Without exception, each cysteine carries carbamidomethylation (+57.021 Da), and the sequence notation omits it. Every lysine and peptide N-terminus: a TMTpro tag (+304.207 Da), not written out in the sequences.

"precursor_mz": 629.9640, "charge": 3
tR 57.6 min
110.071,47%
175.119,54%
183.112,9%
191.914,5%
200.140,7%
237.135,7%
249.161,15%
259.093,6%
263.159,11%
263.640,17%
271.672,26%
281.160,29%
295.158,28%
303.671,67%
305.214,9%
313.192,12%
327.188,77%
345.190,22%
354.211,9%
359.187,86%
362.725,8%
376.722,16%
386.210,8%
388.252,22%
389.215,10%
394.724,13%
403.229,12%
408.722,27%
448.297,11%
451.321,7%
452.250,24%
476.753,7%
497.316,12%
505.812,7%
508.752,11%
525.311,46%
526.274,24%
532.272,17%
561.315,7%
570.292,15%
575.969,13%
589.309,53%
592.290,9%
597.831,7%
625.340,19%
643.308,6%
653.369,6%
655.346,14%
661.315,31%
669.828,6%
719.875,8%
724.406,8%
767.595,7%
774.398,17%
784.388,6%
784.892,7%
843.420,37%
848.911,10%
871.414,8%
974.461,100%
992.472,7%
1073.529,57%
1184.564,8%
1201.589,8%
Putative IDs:
#1 M[Oxidation]HQVMS[Phospho]IEEVER (confident, 99%)
Formula: C69[13C]7H128N19[15N]2O28PS2
Calculated mass: 1886.8592 Da
Precursor error: +5.8 ppm
Protein match: Charged multivesicular body protein 6 (Chmp6, P0C0A3)
Species: Mus musculus
Ions assigned: H immonium (110.07); y_1 (175.12); EE internal (259.09); b_2++ (295.16); whole tag (305.21); b_3++ (359.19); y_3 (403.23); b_4++ (408.72); b_1 (452.25); b_6-H3PO4++ (508.75); b_2-CH4SO (525.31); y_4 (532.27); a_2 (561.32); b_2 (589.31); y_5-H2O (643.31); b_3-CH4SO (653.37); y_5 (661.32); y_11-H3PO4++ (669.83); y_6 (774.40); y_7-H3PO4 (843.42); y_8-H3PO4 (974.46); y_9-H3PO4 (1073.53); y_10-H3PO4 (1201.59)

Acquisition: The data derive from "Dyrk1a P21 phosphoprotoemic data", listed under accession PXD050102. Species of origin: Mus musculus. The sample: material: whole brain; time: postnatal day 21; extract: phosphopeptide immunoaffinity enrichment. The sample was digested using trypsin. The peptide ions were fragmented by HCD; the mass spectrometer was Orbitrap Fusion.